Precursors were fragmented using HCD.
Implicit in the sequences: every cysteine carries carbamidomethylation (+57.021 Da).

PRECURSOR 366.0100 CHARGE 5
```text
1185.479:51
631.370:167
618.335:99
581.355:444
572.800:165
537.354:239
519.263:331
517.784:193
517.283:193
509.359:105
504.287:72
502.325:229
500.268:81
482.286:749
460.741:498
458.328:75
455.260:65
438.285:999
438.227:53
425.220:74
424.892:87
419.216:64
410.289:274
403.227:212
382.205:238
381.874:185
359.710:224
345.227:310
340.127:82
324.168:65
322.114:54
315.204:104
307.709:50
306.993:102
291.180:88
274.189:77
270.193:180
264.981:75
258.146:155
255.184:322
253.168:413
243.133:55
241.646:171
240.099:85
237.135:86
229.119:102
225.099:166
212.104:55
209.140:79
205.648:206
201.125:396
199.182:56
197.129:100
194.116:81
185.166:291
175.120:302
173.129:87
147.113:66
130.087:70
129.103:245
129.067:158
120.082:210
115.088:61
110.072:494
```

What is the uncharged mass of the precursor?
The expression (m/z − 1.00728) × 5 evaluates to 1825.014 Da.

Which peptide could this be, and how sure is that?
LRPAVQQLDSHVHAVR
Confidence in the match: firm, 99%

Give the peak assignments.
m/z 175.12: y1
m/z 274.19: y2
m/z 345.23: y3
m/z 482.29: y4
m/z 241.65: y4(2+)
m/z 581.36: y5
m/z 291.18: y5(2+)
m/z 359.71: y6(2+)
m/z 403.23: y7(2+)
m/z 460.74: y8(2+)
m/z 517.28: y9(2+)
m/z 270.19: b2
m/z 438.29: b4
m/z 537.35: b5
m/z 572.80: y10-NH3(2+)
m/z 253.17: b2-NH3
m/z 410.29: a4
m/z 509.36: a5
m/z 201.13: int. LD-CO
m/z 209.14: int. HV-CO
m/z 225.10: int. SH
m/z 229.12: int. LD
m/z 237.14: int. HV
m/z 322.11: int. DSH-H2O
m/z 324.17: int. SHV
m/z 340.13: int. DSH
m/z 110.07: Imm-H
m/z 517.78: y9(2+) 13C